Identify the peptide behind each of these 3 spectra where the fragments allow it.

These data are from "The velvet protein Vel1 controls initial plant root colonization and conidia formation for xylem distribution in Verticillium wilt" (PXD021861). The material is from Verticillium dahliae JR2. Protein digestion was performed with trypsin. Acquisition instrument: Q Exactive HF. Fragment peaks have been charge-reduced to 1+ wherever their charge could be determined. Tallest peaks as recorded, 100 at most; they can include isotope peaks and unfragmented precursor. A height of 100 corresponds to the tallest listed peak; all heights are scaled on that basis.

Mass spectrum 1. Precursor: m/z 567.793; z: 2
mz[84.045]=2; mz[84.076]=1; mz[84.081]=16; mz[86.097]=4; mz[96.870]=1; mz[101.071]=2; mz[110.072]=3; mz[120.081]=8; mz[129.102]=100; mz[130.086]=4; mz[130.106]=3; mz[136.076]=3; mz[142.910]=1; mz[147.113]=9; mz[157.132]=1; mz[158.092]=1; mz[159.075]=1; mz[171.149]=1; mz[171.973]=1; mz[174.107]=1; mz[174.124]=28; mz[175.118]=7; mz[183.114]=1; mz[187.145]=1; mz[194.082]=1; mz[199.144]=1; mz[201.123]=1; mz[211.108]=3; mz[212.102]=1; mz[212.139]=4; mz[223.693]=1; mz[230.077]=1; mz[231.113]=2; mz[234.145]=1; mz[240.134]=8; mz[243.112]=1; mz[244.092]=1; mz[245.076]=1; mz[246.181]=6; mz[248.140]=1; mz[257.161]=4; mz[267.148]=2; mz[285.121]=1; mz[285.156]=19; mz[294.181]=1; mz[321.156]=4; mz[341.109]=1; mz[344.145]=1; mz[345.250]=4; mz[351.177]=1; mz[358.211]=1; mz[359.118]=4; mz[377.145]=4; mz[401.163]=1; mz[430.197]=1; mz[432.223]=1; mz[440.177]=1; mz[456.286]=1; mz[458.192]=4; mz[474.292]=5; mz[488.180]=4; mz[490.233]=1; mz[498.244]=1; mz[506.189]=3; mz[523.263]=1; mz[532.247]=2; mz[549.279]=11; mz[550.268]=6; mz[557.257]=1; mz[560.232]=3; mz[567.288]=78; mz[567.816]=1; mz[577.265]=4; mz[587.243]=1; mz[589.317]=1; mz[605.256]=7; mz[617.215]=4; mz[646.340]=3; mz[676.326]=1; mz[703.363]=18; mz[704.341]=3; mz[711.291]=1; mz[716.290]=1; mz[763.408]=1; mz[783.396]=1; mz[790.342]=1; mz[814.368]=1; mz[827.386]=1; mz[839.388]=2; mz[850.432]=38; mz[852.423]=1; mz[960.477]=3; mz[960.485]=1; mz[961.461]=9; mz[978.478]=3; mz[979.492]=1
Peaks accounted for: 84.05 [Imm-E-H2O] | 84.08 [Imm-K-NH3] | 101.07 [Imm-Q] | 120.08 [Imm-F] | 129.10 [a1] | 130.09 [y1-NH3] | 130.11 [a1 isotope] | 147.11 [y1] | 171.15 [VV-CO internal] | 199.14 [VV internal] | 230.08 [GGD internal] | 245.08 [DE internal] | 246.18 [y2] | 257.16 [a2] | 267.15 [b2-H2O] | 285.16 [b2] | 344.15 [DEV internal] | 345.25 [y3] | 359.12 [GGDE internal] | 377.15 [FGGD internal] | 401.16 [GDEV internal] | 432.22 [b3] | 456.29 [y4-H2O] | 474.29 [y4] | 589.32 [y5] | 646.34 [y6] | 703.36 [y7] | 790.34 [b7] | 850.43 [y8] | 960.48 [y9-H2O] | 961.46 [y9-NH3]
Match: [Carbamidomethyl]-VQFGGDEVVK, probability 0.75; else other, probability 0.25

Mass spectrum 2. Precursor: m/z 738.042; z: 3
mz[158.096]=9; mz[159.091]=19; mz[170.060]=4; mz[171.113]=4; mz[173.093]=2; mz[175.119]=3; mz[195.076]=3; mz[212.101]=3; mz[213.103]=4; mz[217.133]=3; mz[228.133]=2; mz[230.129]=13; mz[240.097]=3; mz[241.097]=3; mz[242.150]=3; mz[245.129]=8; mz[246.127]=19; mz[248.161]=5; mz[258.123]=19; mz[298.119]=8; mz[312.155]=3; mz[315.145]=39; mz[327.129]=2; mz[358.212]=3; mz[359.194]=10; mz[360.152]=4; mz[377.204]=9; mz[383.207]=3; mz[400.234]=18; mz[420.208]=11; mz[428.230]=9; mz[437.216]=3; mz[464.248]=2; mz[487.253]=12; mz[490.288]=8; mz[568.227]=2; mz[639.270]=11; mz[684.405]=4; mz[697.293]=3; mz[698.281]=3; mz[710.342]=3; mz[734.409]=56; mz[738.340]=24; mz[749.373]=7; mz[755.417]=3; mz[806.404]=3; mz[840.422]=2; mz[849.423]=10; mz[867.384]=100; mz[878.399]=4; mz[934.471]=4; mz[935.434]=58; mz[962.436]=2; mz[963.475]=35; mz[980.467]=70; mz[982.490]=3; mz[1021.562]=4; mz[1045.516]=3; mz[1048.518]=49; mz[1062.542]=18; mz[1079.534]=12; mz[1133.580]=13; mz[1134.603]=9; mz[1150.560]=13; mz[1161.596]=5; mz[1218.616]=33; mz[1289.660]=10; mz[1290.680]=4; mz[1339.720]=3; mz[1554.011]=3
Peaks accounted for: 171.11 [b2] | 217.13 [PF-CO internal] | 245.13 [PF internal] | 248.16 [y2] | 327.13 [NDP internal] | 358.21 [PFI internal] | 359.19 [y3-H2O] | 360.15 [DPF internal] | 377.20 [y3] | 437.22 [b4] | 487.25 [PFIE internal] | 490.29 [y4] | 639.27 [b6] | 734.41 [y6] | 849.42 [y7] | 867.38 [b8] | 963.48 [y8] | 980.47 [b9] | 1045.52 [y9-NH3] | 1062.54 [y9] | 1079.53 [b10] | 1133.58 [y10] | 1150.56 [b11]
Match: AVEHSDVEIVAVNDPFIETK, probability 0.99
Calculated mass: 2211.1059 Da
Stretches of unproven order: A1-V2, E3-H4, S5-D6, V7-E8, P15-F16, T19-K20

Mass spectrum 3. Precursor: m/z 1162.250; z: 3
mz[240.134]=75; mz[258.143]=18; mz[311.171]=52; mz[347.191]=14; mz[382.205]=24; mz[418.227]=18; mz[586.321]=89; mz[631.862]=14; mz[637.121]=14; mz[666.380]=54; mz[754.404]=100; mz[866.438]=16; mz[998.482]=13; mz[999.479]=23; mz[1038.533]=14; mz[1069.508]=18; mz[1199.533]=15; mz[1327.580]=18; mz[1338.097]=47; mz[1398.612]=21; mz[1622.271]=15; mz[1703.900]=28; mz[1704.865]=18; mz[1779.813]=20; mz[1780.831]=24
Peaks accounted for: 240.13 [PAA internal] | 258.14 [y2-H2O] | 311.17 [PVGG internal] | 347.19 [y3] | 382.21 [PAAAA internal] | 418.23 [y4] | 586.32 [y6] | 666.38 [b6] | 754.40 [y8] | 998.48 [y10] | 999.48 [y10 isotope] | 1069.51 [y11] | 1327.58 [y13] | 1398.61 [y14] | 1703.90 [b19] | 1779.81 [y19] | 1780.83 [y19 isotope]
Match: LNIPDLPVGGFAAGPAAAAPAAAAAEEADEPAPAAAEK selected as M+2, probability 0.90
Calculated mass: 3481.7365 Da
Stretches of unproven order: L1-L6, P7-A19, P20-A24, D29-E30, P31-A32, P33-A34, A36-K38